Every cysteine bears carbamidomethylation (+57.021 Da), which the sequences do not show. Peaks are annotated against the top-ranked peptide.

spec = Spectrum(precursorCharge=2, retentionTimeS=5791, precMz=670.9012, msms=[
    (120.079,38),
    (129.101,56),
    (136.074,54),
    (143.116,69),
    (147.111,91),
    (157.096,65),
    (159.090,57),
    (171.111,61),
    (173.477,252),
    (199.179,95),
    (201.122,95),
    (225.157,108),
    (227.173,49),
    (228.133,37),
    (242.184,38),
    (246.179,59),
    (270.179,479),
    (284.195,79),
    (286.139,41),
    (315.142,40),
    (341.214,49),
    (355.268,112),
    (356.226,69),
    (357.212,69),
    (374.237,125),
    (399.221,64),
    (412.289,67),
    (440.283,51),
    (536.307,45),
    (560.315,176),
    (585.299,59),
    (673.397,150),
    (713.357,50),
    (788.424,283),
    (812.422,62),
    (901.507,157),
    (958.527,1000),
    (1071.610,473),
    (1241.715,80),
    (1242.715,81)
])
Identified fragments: 129.101 = a2 | 143.116 = int. GI-CO | 147.111 = y1 | 157.096 = b2 | 159.090 = imm. W | 171.111 = int. GI | 199.179 = int. IL-CO | 227.173 = int. IL | 228.133 = int. QV | 242.184 = a3 | 246.179 = y2 | 270.179 = b3 | 284.195 = int. GIL | 286.139 = int. GLD | 315.142 = int. WQ | 341.214 = int. GILG | 356.226 = y3-H2O | 357.212 = y3-NH3 | 374.237 = y3 | 399.221 = int. LGLD | 412.289 = a5 | 440.283 = b5 | 536.307 = y9++ | 560.315 = y4 | 673.397 = y5 | 788.424 = y6 | 901.507 = y7 | 958.527 = y8 | 1071.610 = y9 | 1241.715 = y11 | 1242.715 = y11 M+1
Likeliest peptide: VGILGLDLWQVK - 99%
Mods: none; Molecular formula: C64H105N15O16; Calculated mass: 1339.7864 Da; Mass error: +1.1 ppm; Matched intensity: 84%; Cleavages seen: 11 of 11; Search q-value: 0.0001; From protein: Calreticulin (ROHU_007000, A0A498MMJ7)

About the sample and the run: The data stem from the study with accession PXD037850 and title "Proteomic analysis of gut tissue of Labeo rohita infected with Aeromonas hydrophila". This sample is of Labeo rohita origin. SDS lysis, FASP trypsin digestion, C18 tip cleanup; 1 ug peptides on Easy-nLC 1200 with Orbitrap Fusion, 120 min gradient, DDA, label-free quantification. Conditions of this sample: material: intestine tissue; treatment: vehicle (PBS injection); time: 48 hours post infection. Proteolytic enzyme: trypsin. Setup: Orbitrap Fusion, HCD.